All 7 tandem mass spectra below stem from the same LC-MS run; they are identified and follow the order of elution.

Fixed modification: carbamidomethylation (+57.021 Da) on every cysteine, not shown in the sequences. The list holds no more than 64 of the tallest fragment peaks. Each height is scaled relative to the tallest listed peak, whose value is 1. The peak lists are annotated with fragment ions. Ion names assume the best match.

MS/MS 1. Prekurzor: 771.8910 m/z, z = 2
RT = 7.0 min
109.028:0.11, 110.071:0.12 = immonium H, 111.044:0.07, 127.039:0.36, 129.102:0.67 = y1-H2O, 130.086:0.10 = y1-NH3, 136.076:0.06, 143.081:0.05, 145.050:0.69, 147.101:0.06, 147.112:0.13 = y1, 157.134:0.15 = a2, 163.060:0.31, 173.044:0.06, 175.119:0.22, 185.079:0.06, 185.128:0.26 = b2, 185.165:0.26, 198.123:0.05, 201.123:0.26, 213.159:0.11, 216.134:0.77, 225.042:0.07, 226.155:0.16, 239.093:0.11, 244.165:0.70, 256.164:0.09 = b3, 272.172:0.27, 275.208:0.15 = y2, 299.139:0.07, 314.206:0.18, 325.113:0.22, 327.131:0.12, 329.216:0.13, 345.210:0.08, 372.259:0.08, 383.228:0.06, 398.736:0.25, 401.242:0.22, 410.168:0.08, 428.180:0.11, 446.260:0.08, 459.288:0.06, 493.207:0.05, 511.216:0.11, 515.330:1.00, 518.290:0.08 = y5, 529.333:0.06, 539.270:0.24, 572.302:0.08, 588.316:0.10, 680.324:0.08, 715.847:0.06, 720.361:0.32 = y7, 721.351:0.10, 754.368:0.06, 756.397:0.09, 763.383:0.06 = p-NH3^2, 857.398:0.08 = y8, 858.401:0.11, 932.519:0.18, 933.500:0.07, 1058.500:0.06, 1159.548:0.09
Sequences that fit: {"LAAETSIHSDAGDKK": "fairly high"}

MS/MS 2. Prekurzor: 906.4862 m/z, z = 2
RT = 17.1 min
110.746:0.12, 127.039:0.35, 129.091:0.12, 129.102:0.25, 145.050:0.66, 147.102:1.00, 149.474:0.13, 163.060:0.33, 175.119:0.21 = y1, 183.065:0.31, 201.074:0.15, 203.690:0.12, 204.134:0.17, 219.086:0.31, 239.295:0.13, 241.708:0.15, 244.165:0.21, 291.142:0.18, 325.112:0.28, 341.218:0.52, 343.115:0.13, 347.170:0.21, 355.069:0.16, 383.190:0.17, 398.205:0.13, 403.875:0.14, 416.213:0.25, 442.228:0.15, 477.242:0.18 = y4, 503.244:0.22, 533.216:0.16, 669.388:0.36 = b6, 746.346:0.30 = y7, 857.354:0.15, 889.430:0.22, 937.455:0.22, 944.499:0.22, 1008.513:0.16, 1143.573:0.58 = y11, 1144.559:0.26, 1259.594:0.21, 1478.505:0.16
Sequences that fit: {"KVINVDPTAKPGDNSTR": "fairly high"}

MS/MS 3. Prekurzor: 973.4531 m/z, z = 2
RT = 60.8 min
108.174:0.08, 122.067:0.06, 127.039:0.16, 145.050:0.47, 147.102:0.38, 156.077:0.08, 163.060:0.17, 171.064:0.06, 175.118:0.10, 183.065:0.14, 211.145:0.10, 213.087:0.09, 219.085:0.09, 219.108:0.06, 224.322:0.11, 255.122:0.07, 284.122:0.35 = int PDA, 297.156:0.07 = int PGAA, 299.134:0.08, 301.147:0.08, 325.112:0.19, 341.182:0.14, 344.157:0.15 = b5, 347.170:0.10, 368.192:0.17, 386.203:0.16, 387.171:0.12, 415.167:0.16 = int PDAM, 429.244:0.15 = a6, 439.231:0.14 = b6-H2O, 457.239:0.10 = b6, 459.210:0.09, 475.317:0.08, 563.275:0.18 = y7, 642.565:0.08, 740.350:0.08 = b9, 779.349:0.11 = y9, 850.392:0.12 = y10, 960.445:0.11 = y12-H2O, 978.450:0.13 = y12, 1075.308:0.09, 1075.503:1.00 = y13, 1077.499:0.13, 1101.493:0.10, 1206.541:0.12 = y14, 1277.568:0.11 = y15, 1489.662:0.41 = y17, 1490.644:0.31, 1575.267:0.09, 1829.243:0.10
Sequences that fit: {"AASGGLPDAMPGAATDSGGGGTK": "fairly high"}

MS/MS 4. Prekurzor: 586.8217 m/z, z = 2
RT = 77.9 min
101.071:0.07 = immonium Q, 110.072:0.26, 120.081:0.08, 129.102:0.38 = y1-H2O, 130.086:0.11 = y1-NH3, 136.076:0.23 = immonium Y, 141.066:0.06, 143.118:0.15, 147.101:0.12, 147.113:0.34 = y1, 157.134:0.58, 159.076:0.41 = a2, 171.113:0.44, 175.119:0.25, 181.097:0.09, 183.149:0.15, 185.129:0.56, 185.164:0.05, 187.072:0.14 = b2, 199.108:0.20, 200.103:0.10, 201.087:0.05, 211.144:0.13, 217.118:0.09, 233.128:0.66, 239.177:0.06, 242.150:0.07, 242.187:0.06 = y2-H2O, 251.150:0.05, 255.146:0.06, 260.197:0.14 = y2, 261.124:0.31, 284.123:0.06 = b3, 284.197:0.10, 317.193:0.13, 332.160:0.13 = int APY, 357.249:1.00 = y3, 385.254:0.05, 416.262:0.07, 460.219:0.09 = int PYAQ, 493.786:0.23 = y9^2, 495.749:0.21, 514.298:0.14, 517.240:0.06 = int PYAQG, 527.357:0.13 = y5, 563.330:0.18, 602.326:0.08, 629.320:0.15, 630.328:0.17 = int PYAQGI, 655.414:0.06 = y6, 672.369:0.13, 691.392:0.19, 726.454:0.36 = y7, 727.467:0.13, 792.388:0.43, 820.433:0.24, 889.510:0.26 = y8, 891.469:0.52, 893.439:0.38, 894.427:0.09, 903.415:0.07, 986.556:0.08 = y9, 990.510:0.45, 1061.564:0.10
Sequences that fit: {"DAPYAQGIPLK": "high"}
Likely interfering peptide: AIPTYDELPR, 2+, precursor 587.81. Ions: 175.119 y1, 185.129 b2, 385.254 y3, 514.298 y4, 792.388 y6, 893.439 y7

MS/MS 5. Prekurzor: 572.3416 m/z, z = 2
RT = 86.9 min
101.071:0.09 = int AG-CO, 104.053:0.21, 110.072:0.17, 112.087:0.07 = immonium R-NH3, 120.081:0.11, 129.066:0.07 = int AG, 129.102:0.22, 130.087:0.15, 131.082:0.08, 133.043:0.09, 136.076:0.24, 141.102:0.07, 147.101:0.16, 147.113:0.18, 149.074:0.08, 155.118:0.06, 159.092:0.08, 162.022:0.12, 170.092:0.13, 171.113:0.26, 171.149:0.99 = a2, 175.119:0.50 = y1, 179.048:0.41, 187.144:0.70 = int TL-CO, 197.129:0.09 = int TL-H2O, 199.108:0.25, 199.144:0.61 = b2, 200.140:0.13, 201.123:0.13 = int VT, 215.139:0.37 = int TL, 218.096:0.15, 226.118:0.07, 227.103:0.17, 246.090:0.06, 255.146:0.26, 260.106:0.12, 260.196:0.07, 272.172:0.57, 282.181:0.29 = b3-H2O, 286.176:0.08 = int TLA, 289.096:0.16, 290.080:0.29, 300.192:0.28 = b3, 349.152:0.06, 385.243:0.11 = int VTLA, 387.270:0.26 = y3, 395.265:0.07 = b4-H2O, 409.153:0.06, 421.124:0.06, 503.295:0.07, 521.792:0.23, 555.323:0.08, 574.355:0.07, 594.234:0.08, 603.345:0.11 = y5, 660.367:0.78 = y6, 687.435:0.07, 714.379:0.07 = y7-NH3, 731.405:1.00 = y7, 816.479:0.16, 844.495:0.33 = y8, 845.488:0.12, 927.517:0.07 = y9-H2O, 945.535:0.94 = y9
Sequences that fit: {"VVTLAGTDLVR": "high"}

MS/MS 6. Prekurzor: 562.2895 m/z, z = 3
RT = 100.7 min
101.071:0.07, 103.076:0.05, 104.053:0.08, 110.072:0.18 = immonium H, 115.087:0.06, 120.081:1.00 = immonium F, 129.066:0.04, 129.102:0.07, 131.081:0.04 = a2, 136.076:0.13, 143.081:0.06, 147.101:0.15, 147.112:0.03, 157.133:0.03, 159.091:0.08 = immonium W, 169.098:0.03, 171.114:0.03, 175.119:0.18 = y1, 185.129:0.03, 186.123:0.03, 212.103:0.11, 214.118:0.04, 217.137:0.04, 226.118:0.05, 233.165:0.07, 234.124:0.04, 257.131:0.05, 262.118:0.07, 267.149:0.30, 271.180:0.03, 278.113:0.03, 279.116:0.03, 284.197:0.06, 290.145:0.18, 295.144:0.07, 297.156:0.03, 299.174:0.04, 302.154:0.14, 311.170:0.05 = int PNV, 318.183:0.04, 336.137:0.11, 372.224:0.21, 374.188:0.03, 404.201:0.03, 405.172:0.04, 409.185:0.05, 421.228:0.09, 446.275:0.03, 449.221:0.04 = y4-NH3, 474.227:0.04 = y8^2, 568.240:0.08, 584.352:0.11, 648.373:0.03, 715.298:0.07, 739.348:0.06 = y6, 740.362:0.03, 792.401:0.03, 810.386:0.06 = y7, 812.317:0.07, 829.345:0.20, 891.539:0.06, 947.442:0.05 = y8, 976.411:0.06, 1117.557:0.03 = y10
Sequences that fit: {"GTPNVVAVHAWSGSFR": "fairly high"}

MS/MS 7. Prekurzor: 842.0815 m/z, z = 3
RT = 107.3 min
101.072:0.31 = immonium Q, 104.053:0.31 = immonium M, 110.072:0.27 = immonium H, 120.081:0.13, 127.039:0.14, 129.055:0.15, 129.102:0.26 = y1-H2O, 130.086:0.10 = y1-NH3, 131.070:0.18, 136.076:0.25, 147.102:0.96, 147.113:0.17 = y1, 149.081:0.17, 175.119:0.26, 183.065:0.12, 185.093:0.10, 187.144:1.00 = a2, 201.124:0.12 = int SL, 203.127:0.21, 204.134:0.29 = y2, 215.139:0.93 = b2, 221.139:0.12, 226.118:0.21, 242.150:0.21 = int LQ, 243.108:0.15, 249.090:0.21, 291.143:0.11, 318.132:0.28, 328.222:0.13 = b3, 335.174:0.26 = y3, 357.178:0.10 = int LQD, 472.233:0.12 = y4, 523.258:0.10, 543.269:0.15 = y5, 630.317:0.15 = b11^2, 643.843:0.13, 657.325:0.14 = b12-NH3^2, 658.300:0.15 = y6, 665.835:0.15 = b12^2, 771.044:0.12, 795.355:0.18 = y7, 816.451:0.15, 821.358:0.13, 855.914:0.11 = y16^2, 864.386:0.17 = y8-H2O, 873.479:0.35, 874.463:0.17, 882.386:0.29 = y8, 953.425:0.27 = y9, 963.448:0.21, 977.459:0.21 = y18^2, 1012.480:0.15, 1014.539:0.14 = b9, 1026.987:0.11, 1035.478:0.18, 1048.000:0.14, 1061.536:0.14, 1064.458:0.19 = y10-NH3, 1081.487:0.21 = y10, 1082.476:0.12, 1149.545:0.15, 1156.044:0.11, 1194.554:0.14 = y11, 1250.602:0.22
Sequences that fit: {"TLLQDKDSLMNALQASHDAHMGK": "high"}

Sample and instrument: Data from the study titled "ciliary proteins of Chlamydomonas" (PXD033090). The sample under study is from Chlamydomonas reinhardtii. The study asks how different transition zone proteins control the protein composition of cilia in Chlamydomonas reinhardtii. Cilia were isolated from wild type and three transition zone mutants (tctn1, cep290, nphp4) and profiled by label-free proteomics. Recorded for this sample: strain: 21gr (CC-1690, mt+); genotype: wild type; material: cilia. The proteins were cleaved with trypsin. For these measurements the instrument was Q Exactive HF and fragmentation was done by HCD.